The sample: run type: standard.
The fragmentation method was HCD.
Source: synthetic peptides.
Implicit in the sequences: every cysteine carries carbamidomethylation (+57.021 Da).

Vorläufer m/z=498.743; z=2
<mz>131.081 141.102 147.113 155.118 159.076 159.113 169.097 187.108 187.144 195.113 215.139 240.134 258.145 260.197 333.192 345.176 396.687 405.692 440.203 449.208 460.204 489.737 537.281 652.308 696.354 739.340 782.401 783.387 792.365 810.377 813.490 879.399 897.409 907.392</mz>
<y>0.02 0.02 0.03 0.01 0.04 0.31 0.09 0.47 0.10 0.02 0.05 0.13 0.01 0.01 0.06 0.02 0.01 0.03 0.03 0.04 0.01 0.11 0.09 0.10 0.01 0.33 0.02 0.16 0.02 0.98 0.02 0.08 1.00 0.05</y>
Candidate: VSASDGFWK [0.99]
Elemental formula: C46H65N11O14
Calculated monoisotopic mass: 995.4712 Da
Matched intensity: 90%
Fragment ions: 147.113: y1, 333.192: y2, 537.281: y4, 652.308: y5, 739.340: y6, 810.377: y7, 405.692: y7++, 897.409: y8, 449.208: y8++, 187.108: b2, 258.145: b3, 345.176: b4, 460.204: b5, 792.365: y7-H2O, 396.687: y7-H2O++, 879.399: y8-H2O, 440.203: y8-H2O++, 169.097: b2-H2O, 240.134: b3-H2O, 159.113: a2, 489.737: precursor-H2O++, 131.081: internal SA-CO, 159.076: internal SA